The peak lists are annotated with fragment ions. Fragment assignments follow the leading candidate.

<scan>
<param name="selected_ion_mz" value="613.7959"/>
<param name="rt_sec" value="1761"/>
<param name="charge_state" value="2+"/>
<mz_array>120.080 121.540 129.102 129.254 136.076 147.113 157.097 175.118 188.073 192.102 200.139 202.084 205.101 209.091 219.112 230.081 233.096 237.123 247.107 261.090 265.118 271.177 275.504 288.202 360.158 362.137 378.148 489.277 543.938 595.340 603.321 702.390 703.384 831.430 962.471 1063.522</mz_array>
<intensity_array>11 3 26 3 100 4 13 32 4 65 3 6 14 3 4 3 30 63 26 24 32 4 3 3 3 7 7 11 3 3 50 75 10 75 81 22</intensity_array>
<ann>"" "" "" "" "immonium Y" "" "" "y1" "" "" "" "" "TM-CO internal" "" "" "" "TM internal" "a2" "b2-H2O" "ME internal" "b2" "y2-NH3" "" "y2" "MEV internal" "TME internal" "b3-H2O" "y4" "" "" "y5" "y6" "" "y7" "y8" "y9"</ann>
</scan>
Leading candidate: YTMEVNSNIR
Estimated confidence: confident, 99%
Elemental formula: C51H83N15O18S | Mass error: +0.9 ppm | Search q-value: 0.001 | Taxon: Plasmodium falciparum | Precursor neutral mass: 1225.577 Da | Residues whose order the peaks leave open: S7-N8

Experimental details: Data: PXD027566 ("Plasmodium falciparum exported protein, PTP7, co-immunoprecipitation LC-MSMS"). Source organism: Plasmodium falciparum 3D7. Sample conditions: material: infected red blood cells, mid-trophozoite stage; genotype: PTP7-GFP endogenous tag; treatment: GFP-Trap pull-down of PTP7-GFP; time: mid-trophozoite stage; medium: RPMI 1640 with human serum and AlbuMAX II, human red blood cells; extract: co-immunoprecipitation eluate (GFP-Trap). Proteins were digested with trypsin. Acquisition instrument: Q Exactive HF.